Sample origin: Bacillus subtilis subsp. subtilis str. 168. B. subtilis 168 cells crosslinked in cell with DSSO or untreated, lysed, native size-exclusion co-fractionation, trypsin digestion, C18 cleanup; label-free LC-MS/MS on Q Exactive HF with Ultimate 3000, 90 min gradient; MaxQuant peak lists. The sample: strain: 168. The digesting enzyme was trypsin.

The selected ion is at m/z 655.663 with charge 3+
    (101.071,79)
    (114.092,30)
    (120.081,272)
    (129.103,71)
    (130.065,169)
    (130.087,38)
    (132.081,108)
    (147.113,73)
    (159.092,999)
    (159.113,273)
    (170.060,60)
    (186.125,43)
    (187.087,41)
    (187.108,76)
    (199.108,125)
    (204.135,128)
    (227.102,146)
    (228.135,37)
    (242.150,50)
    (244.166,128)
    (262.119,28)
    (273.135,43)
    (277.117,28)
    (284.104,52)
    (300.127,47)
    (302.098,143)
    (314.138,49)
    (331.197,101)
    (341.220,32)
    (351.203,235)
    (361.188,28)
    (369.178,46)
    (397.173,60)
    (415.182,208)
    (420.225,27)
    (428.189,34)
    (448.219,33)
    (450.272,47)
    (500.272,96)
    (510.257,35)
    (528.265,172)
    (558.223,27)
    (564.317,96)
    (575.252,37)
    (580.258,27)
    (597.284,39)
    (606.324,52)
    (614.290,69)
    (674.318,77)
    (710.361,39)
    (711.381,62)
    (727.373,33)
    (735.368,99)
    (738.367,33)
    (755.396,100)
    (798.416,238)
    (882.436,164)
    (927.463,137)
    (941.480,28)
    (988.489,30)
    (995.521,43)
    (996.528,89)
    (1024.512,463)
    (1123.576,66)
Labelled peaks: immonium F = 120.081; y1-H2O = 129.103; y1-NH3 = 130.087; y1 = 147.113; immonium W = 159.092; y2-H2O = 186.125; y2-NH3 = 187.108; int PE-CO = 199.108; y2 = 204.135; int PE = 227.102; int IN = 228.135; int FN = 262.119; int N(deam)GE = 302.098; int PES = 314.138; int LIN = 341.220; y3 = 351.203; int FNV = 361.188; b4-H2O = 397.173; b4 = 415.182; int SFNV = 448.219; y4 = 450.272; a5 = 500.272; b5-H2O = 510.257; b5 = 528.265; y5 = 564.317; y10-NH3^2 = 597.284; int PESFNV = 674.318; y12-H2O^2 = 710.361; y6 = 711.381; b7-NH3 = 738.367; b7 = 755.396; y7 = 798.416; y8 = 927.463; b8 = 941.480; y9 = 1024.512
Peptide call: LN(deam)GELINWPESFNVFGK, probability 0.80
Measured neutral mass: 1963.967 Da